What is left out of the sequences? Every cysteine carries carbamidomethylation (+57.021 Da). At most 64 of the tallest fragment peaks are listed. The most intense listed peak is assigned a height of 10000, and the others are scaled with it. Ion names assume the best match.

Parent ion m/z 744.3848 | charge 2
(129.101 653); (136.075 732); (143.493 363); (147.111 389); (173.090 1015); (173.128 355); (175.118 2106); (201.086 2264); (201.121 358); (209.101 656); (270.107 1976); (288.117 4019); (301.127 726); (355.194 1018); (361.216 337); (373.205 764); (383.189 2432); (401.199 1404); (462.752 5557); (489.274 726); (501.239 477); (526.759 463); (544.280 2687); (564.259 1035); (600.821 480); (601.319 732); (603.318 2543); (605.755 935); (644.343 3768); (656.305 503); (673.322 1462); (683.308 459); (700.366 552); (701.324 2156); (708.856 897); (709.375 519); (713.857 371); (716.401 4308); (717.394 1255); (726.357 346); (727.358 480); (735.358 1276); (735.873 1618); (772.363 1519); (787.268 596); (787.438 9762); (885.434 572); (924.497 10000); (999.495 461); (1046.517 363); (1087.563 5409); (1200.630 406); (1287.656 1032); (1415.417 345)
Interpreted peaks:
ion	m/z
y1	175.118
y3	361.216
y4	489.274
y5	603.318
y6	716.401
y7	787.438
y8	924.497
y8++	462.752
y9	1087.563
y9++	544.280
y10	1200.630
y10++	600.821
y11	1287.656
y11++	644.343
y12++	708.856
b2	201.086
b3	288.117
b4	401.199
b5	564.259
b6	701.324
b7	772.363
b8	885.434
b9	999.495
y12-NH3++	700.366
b3-H2O	270.107
b4-H2O	383.189
b6-H2O	683.308
a2	173.090
a4	373.205
a6	673.322
prec-NH3++	735.873
internal-SL-CO	173.128
internal-SL	201.121
internal-HA	209.101
internal-YH	301.127
internal-SLYH	501.239
imm Y	136.075
Interpretation: AESLYHALNQSVR
Chance of being right: 99%
Lower-ranked matches: n/a
Calculated mass: 1486.7528 Da; Error: +1.5 ppm; Share of listed intensity explained: 88%; Bond coverage: 11 of 12; Source protein: Phosphoinositide 3-kinase adapter subunit (aap-1, G5EDP9); Location: 179-191; Taxon: Caenorhabditis elegans; Neutral mass: 1486.755 Da; Residues whose order the peaks leave open: S11-V12

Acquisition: The biological source of the sample is Caenorhabditis elegans. Sample conditions: material: embryos; treatment: heat stress (26 °C); extract: GFP-Trap immunoprecipitation. enzyme=trypsin. Instrument used: Orbitrap Exploris 480. Fragmentation used: HCD.